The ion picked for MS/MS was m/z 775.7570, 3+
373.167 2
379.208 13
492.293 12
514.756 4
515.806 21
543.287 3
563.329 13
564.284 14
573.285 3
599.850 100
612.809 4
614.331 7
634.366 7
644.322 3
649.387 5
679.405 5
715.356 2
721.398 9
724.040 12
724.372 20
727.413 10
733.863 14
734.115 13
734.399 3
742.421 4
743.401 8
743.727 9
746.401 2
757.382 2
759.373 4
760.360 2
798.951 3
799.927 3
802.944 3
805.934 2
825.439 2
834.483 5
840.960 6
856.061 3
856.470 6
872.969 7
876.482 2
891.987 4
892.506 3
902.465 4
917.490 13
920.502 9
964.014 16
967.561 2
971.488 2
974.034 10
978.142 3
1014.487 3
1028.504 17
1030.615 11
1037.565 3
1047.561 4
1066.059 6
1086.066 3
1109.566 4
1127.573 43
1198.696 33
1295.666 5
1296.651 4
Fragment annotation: 379.208 [y(3)]; 492.293 [y(4)]; 563.329 [y(5)]; 634.366 [y(6)]; 721.398 [y(7)]; 834.483 [y(8)]; 1030.615 [y(10)]; 515.806 [y(10)^2]; 1198.696 [y(12)]; 599.850 [y(12)^2]; 649.387 [y(13)^2]; 742.421 [y(15)^2]; 799.927 [y(16)^2]; 856.470 [y(17)^2]; 891.987 [y(18)^2]; 543.287 [b(5)]; 614.331 [b(6)]; 727.413 [b(7)]; 971.488 [b(9)]; 1028.504 [b(10)]; 1127.573 [b(11)]; 1295.666 [b(13)]; 1109.566 [b(11)-18]
Ranking:
  WTALAAIDEGVPAPVISAALFGR, probability 99%
Chemical formula: C108H169N27O30
Precursor mass error: -1.6 ppm
Bonds covered: 14 of 22
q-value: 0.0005
Measured neutral mass: 2324.249 Da
Order not shown by the fragments: W1-A5, P12-A13, P14-V15, F21-R23

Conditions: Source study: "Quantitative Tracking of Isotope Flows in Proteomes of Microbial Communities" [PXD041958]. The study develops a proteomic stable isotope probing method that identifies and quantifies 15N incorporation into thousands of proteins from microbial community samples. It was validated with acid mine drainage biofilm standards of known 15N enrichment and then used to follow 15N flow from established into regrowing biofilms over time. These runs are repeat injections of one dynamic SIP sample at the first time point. Experimental condition: organism: acid mine drainage microbial community; material: biofilm; time: time point 0; setting: laboratory bioreactor, 40 °C, aerobic. Proteins were subjected to digestion with trypsin. The spectra come from LTQ Orbitrap Velos, and fragmentation was by CID.